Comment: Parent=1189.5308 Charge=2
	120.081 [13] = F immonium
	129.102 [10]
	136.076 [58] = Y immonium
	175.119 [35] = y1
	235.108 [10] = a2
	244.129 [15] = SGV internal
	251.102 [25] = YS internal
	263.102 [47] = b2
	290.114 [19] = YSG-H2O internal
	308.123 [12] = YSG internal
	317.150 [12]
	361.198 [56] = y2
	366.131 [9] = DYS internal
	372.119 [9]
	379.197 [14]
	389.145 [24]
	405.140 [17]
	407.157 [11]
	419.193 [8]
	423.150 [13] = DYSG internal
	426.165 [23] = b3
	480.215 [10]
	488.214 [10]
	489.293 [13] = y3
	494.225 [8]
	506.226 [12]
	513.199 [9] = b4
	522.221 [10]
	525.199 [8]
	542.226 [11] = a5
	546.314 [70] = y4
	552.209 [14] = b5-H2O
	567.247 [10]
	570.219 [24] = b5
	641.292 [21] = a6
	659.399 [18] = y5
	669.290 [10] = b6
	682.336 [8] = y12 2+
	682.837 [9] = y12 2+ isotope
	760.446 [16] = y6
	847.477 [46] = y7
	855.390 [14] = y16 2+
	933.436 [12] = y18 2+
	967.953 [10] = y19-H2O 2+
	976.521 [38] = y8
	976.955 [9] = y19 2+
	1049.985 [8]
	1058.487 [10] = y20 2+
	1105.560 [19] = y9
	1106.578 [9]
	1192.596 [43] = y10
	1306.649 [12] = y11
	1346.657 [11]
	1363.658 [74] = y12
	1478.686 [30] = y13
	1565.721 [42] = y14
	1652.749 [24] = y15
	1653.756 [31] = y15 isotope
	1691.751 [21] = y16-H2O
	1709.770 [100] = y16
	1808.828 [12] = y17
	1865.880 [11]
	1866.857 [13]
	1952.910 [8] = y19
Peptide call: FDYSGVGSSDGNSEESTLGKWR
Reliability: very strong
Modifications: none
Elemental formula: C101H148N28O39
Monoisotopic mass: 2377.0458 Da
Protein: Palmitoyl-protein thioesterase ABHD10, mitochondrial (ABHD10, Q9NUJ1)
Location: 110-131
Order taken from the database: F1-D2

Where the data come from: Taxon: Homo sapiens. Conditions of this sample: clinical group: histologically normal; time: fetal; material: ovary; extract: basic reversed-phase peptide fractionation; method: basic reversed-phase fractionation, LTQ Orbitrap Elite; fraction: 09. Cleaved with trypsin. Frag. method: HCD.